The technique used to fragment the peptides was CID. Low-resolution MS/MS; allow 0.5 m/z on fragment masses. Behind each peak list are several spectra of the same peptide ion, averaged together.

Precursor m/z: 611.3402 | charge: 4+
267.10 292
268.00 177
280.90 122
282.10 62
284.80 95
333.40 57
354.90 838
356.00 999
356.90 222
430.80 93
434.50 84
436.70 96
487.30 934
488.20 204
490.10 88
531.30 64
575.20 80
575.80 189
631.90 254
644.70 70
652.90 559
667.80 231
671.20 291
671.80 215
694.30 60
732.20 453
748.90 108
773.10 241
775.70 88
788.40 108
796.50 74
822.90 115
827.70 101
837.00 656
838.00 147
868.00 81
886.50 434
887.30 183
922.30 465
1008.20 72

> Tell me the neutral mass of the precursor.
First m/z − 1.00728, then × 4: 2441.332 Da.

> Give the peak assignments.
487.30 y5
827.70 y9
575.80 y12^2+ +NHA
631.90 y13^2+ +I
667.80 y14^2+ +A
732.20 y15^2+ +E
788.40 y16^2+ +L
796.50 b6
434.50 b7^2+ +A
773.10 b13^2+
837.00 b15^2+ +AG
886.50 b16^2+ +V
922.30 b17^2+ +A
488.20 y5 isotope

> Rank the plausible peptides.
LYQVEYALEAINHAGVALGIVAK - confident, 99%

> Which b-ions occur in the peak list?
b6, b7, b13, b15, b16 and b17.